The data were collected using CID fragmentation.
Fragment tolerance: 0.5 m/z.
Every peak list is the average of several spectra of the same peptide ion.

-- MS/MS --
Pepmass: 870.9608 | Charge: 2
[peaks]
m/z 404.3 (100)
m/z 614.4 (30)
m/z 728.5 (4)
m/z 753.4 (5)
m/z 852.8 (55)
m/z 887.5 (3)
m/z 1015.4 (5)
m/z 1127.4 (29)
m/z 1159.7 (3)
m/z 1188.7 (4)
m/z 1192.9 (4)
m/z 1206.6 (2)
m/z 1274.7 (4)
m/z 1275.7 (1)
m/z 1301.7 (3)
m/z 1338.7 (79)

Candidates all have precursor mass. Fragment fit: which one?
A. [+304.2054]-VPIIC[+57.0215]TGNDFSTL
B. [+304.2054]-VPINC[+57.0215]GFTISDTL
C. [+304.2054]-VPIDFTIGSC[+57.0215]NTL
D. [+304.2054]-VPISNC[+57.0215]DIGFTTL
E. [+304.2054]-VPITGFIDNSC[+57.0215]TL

Choose A, [+304.2054]-VPIIC[+57.0215]TGNDFSTL.

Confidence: 99%
Peak identities:
mz,ion
753.4,y7
1127.4,y10
404.3,b1
614.4,b3
887.5,b5
1159.7,b8
1274.7,b9
1275.7,b9 isotope